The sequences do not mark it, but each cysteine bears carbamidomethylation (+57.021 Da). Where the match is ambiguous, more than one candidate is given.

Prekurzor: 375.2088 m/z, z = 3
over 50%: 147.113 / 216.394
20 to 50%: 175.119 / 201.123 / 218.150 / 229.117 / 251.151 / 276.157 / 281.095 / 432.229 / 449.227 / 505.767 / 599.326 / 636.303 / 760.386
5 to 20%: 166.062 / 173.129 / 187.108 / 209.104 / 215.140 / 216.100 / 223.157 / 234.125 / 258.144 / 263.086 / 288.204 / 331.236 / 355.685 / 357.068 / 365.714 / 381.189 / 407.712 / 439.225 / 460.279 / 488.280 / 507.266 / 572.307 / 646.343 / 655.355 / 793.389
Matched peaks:
y1	147.113
y2	218.150
y3	331.236
y4	460.279
y6	646.343
y7	760.386
y8++	449.227
y9++	505.767
b7	793.389
y2-NH3	201.123
Call: ILHNGEELAK, near certain
Elemental formula: C49H82N14O16
Precursor error: +1.1 ppm
Explained intensity: 35%
Order not fixed by the main ion series: G5-E6

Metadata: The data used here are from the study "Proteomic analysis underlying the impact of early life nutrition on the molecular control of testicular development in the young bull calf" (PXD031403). Organism(s): Bos taurus. Sample conditions: material: testes parenchyma. The digest was prepared with trypsin. Instrument and fragmentation method: Q Exactive, HCD.